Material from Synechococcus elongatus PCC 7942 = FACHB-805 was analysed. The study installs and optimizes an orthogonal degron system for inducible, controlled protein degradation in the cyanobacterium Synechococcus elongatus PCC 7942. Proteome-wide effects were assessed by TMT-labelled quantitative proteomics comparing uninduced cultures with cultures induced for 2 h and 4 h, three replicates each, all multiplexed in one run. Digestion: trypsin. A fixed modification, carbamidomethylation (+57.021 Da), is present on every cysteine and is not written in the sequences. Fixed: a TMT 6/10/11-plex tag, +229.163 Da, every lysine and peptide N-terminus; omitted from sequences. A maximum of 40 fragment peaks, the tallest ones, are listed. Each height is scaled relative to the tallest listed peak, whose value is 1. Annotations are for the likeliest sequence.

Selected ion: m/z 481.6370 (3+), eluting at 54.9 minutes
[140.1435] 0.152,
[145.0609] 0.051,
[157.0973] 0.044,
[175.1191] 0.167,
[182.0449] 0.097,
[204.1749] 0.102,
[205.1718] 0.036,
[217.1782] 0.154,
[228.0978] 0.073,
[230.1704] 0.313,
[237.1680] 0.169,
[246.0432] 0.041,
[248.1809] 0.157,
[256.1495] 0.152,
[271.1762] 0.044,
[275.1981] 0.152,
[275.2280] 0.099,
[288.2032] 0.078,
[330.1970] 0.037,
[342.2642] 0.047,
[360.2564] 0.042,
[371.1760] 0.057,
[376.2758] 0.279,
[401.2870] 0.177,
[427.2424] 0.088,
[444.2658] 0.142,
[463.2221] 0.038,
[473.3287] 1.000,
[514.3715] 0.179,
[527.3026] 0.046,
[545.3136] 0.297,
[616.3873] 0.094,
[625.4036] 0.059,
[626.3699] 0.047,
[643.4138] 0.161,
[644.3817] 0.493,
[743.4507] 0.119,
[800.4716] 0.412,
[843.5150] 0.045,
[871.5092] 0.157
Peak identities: VG internal (157.0973), whole tag (230.1704), y2^2 (237.1680), y1 (376.2758), b2 (444.2658), y2 (473.3287), b3-18 (527.3026), b3 (545.3136), a4 (616.3873), b4-18 (626.3699), b4 (644.3817), b5 (743.4507), b6 (800.4716), a7 (843.5150), b7 (871.5092)
Likeliest peptide: VDTVVGAVPK - 99%
Elemental formula: C60[13C]8H117N13[15N]2O18 | Theoretical neutral mass: 1441.8910 Da | Mass error: -1.3 ppm | Explained intensity: 60% | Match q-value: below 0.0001 | From protein: Thioredoxin 1 (trxA, P12243) | Residues: 87-96 | Measured neutral mass: 1441.889 Da | Order taken from the database: V1-D2